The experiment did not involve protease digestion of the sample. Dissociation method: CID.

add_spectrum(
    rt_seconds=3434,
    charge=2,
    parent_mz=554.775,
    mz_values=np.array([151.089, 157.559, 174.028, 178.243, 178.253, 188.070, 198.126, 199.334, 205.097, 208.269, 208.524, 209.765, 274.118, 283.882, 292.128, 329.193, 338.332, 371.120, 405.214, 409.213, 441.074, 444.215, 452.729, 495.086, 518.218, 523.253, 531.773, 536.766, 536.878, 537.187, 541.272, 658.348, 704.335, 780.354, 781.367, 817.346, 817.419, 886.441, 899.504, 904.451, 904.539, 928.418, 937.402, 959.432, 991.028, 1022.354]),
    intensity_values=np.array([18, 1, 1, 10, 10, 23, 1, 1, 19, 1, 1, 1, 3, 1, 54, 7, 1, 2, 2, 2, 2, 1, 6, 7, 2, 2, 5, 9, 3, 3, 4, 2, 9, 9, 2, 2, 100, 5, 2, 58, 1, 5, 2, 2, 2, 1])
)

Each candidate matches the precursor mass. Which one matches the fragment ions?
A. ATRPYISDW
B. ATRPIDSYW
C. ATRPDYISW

C fits best. The matched b and y ions number 5 for A, 5 for B and 11 for C.

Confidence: 0.99
Annotated peaks:
205.097 y1
274.118 y2-H2O
292.128 y2
329.193 b3
405.214 y3
409.213 b7 2+
444.215 b8-NH3 2+
452.729 b8 2+
541.272 b5
704.335 b6
780.354 y6
817.419 b7
886.441 b8-H2O
904.451 b8